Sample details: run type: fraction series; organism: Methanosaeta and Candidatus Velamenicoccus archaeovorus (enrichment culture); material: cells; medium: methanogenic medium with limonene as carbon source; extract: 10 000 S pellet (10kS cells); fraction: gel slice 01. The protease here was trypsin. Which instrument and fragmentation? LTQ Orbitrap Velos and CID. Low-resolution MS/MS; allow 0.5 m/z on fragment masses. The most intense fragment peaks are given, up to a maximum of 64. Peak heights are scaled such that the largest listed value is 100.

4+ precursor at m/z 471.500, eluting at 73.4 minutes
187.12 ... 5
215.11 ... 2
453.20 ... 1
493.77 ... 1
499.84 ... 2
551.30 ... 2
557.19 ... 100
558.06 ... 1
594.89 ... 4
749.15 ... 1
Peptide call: TIGDEFIKVFEEEAKK
ID confidence: fairly confident
Other contenders: -
Mods: none; Molecular formula: C86H135N19O28; Share of listed intensity explained: 93%; Backbone bonds with an ion: 2 of 15; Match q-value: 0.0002
Assignments: {"y_14+++": 557.19, "y_15+++": 594.89, "b_2": 215.11, "a_2": 187.12}